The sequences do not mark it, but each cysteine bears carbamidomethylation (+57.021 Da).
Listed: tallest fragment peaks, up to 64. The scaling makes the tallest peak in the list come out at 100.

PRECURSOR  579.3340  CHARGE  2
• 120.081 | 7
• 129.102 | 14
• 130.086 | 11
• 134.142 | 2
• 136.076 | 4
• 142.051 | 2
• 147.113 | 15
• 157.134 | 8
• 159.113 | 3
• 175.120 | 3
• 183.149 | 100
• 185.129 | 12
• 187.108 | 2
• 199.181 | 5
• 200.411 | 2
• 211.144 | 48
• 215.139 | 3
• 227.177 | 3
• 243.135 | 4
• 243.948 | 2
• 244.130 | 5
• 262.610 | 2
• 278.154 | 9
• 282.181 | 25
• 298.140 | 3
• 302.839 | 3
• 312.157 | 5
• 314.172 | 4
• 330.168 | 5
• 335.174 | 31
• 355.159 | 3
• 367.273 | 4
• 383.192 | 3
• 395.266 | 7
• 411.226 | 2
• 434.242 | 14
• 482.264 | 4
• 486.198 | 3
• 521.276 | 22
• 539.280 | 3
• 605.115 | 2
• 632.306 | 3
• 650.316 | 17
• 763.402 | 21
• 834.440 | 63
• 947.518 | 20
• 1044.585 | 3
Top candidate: LPIALESVGMK - near certain
Mods: none; Elemental formula: C52H92N12O15S; Monoisotopic mass: 1156.6526 Da; Precursor error: +0.7 ppm; Explained intensity: 89%; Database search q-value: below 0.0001; Protein's organism: Proteus mirabilis; Neutral mass: 1156.653 Da; Stretches of unproven order: none
Fragment assignments: y1 at 147.113; y2 at 278.154; y3 at 335.174; y4 at 434.242; y5 at 521.276; y6 at 650.316; y7 at 763.402; y8 at 834.440; y9 at 947.518; y10 at 1044.585; b2 at 211.144; b4 at 395.266; y1-18 at 129.102; y1-17 at 130.086; y6-18 at 632.306; a2 at 183.149; a4 at 367.273; internal IA-28 at 157.134; internal SV-28 at 159.113; internal IA at 185.129; internal SV at 187.108; internal LE-28 at 215.139; internal LE at 243.135; internal SVG at 244.130; internal PIA at 282.181; internal LES-18 at 312.157; internal ALE at 314.172; internal LES at 330.168

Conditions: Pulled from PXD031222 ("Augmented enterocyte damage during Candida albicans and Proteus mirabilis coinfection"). The study's record names Candida albicans and Proteus mirabilis HI4320. The digestion used trypsin. The experiment used Q Exactive HF as its mass spectrometer.